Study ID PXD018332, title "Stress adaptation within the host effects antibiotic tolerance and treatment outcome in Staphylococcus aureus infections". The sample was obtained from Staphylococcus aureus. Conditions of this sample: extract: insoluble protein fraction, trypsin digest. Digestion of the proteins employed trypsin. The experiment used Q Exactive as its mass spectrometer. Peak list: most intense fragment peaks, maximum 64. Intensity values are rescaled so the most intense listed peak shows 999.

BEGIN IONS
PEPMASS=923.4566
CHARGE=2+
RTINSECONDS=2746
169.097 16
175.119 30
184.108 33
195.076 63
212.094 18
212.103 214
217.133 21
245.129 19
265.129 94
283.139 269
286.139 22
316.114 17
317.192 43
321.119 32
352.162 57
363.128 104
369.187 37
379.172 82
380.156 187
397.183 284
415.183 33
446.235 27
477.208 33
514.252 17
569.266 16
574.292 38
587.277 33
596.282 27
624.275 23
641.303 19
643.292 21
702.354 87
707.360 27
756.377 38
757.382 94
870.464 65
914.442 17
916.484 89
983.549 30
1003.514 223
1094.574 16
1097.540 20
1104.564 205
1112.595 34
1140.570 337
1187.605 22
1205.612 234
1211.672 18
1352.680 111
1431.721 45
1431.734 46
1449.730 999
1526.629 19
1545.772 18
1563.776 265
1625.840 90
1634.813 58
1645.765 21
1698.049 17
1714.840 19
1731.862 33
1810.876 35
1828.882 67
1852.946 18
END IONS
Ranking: {"NPANPFTTSTLQQEAAR": "99%"}
Theoretical neutral mass: 1844.9017 Da
Error: -1.6 ppm
Backbone bonds with an ion: 14 of 16
Peak assignments:
- 175.119: y1
- 317.192: y3
- 446.235: y4
- 574.292: y5
- 702.354: y6
- 916.484: y8
- 1003.514: y9
- 1104.564: y10
- 1205.612: y11
- 1352.680: y12
- 1449.730: y13
- 1563.776: y14
- 1634.813: y15
- 1731.862: y16
- 212.103: b2
- 283.139: b3
- 397.183: b4
- 641.303: b6
- 1187.605: y11-H2O
- 1431.721: y13-H2O
- 1545.772: y14-H2O
- 1714.840: y16-NH3
- 195.076: b2-NH3
- 265.129: b3-H2O
- 379.172: b4-H2O
- 380.156: b4-NH3
- 477.208: b5-NH3
- 624.275: b6-NH3
- 184.108: a2
- 369.187: a4
- 169.097: int(PA)
- 217.133: int(PF-CO)
- 245.129: int(PF)